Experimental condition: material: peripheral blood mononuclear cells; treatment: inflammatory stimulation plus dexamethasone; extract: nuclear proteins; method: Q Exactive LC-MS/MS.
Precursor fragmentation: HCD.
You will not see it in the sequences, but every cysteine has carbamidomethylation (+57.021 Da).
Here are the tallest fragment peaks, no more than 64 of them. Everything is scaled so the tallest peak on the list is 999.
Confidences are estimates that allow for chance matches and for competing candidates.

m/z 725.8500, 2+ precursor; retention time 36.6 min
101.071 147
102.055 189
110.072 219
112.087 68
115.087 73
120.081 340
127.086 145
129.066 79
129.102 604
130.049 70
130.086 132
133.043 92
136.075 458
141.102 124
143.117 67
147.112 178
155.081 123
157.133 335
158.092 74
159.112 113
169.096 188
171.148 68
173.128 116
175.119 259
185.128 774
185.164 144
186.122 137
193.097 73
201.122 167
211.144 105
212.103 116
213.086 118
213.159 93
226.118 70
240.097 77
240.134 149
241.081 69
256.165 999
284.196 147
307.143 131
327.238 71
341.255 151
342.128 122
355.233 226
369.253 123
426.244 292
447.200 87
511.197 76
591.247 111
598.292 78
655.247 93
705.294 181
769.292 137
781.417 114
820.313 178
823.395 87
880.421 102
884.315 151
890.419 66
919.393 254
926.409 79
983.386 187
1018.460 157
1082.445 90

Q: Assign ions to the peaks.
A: y1+ 147.112; y2+ 307.143; y4+ 511.197; y6+ 655.247; y7+ 769.292; y8+ 884.315; y9+ 983.386; y10+ 1082.445; b2+ 185.128; b3+ 256.165; b4+ 369.253; y1-H2O+ 129.102; y1-NH3+ 130.086; y4-CH4SO+ 447.200; y6-CH4SO+ 591.247; y7-CH4SO+ 705.294; y9-CH4SO+ 919.393; y10-CH4SO+ 1018.460; a2+ 157.133; a4+ 341.255; internal ALV 284.196; internal AALV 355.233; imm. C(cam) 133.043

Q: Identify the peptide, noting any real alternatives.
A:
1. IAALVVDNGSGM(+15.99)CK 0.90

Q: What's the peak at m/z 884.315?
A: The peak at m/z 884.315 comes from y8+, that is, the last 8 residues (DNGSGMCK), charge 1+.

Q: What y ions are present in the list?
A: y1, y2, y4, y6, y7, y8, y9 and y10.